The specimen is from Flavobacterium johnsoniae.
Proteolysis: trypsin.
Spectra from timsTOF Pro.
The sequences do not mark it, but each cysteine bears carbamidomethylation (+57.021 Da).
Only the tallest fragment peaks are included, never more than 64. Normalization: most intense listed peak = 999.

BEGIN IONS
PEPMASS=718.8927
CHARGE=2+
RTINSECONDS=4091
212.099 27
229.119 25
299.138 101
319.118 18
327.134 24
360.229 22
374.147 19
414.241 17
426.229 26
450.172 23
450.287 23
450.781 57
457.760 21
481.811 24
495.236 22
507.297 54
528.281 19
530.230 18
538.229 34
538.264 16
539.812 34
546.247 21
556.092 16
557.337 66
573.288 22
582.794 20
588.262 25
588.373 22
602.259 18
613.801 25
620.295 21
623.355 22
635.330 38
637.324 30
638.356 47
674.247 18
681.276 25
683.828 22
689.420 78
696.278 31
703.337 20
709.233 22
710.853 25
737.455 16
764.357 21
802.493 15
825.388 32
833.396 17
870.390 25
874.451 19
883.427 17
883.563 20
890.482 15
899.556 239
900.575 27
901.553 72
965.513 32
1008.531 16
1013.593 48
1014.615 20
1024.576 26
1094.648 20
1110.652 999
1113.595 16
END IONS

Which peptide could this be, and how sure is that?
#1 YYPNPITNITIK | 99%

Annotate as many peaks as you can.
y5 (588.373), y6 (689.420), y7 (802.493), y8 (899.556), y8^2 (450.287), y9 (1013.593), y9^2 (507.297), y10 (1110.652), b2 (327.134), b4 (538.229), a2 (299.138)